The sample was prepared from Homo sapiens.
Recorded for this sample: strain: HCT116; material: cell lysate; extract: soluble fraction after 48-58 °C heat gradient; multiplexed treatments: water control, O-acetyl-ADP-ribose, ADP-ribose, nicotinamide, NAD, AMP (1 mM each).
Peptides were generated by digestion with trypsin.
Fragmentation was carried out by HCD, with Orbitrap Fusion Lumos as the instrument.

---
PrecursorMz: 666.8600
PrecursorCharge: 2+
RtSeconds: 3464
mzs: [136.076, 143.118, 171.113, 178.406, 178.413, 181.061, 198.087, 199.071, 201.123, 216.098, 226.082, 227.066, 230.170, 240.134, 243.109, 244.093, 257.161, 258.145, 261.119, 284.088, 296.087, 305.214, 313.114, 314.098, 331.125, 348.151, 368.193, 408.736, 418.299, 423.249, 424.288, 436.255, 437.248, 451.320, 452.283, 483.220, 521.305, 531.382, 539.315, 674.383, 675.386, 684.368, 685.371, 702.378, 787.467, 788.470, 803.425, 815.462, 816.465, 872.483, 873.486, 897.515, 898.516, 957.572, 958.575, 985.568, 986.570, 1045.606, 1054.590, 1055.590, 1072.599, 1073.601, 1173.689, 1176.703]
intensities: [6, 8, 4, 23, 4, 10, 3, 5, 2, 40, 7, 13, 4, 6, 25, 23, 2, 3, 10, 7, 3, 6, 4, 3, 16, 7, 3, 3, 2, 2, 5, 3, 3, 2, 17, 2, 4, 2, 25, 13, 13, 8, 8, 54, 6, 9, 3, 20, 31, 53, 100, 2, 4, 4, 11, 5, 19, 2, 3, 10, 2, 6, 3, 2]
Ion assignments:
ion	m/z
imm. Y	136.076
GLS-H2O internal	240.134
y(2)-H2O	243.109
y(2)-NH3	244.093
GLS internal	258.145
y(2)	261.119
tag ion	305.214
y(3)-NH3	331.125
y(3)	348.151
a(1)	424.288
b(1)	452.283
b(2)-H2O	521.305
b(2)	539.315
a(3)	674.383
b(3)-H2O	684.368
b(3)	702.378
a(4)	787.467
b(4)	815.462
b(5)	872.483
a(6)	957.572
b(6)	985.568
b(7)-H2O	1054.590
b(7)	1072.599
Possible identities:
  (+304.21)-FSYIGLSQN | 0.99
Modified residues: a TMTpro tag on the N-terminus
Elemental formula: C55[13C]7H94N12[15N]2O18
Theoretical neutral mass: 1331.7046 Da
Precursor error: +0.6 ppm
Matched intensity: 45%
Cleavages seen: 7 of 8
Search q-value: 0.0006
Organism: Homo sapiens
Precursor neutral mass: 1331.705 Da